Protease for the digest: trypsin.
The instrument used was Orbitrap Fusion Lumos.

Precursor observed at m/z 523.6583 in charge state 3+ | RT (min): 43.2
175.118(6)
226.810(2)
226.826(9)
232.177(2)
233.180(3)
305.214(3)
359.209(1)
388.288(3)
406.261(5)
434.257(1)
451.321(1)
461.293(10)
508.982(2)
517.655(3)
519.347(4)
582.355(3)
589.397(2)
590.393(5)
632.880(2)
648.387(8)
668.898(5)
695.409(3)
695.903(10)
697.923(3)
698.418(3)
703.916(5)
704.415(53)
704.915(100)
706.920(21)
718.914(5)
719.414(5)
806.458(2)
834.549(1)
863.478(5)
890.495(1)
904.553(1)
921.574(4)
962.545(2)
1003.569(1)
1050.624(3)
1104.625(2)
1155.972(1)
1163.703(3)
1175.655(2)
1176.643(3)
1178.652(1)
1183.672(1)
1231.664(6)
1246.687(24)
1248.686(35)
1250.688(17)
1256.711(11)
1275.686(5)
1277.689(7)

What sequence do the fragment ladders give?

The neutral mass calculated from the precursor m/z 523.6583 and charge 3+ is 1567.953 Da.

Here is the y series, read from the C-terminus and starting from water plus a proton (19.018):
y1 175.118: +156.100 = R
y? 834.549: +659.431 = a gap, left open
y? 921.574: +87.025 = S
y? 1050.624: +129.050 = E
y? 1163.703: +113.079 = L/I
What remains between the final y ion and the whole peptide (MH+)? 405.26 = T with the terminal +304.21

b ladder (N-terminus first), start = proton (1.007):
b1 406.261: +405.254 = T with the terminal +304.21
b2 519.347: +113.086 = L/I
b3 648.387: +129.040 = E
b5 806.458: +158.071 = tentatively A + S, or G + T, order unknown
b6 863.478: +57.020 = G
b7 962.545: +99.067 = V
The whole peptide (MH+ - H2O) lies 588.40 above the last b ion, matching tentatively K(+304.21) + R, order unknown

Joining the ladders at b 806.458 and y 834.549: 71.04 = A
Joining the ladders at b 962.545 and y 175.118: 432.30 = K(+304.21)

Answer: the peptide is [+304.2071]-TLESAGVK[+304.2071]R, with calculated mass 1567.954 Da. The steps do not tell L from I, so the letters chosen there are not shown by the ladders.

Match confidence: 99%
Peak labels:
175.118	y1
834.549	y5
921.574	y6
461.293	y6^2
1050.624	y7
1163.703	y8
582.355	y8^2
406.261	b1
519.347	b2
648.387	b3
806.458	b5
863.478	b6
962.545	b7
697.923	b8^2
590.393	y2-17
904.553	y6-17
517.655	precursor-18^3
305.214	whole tag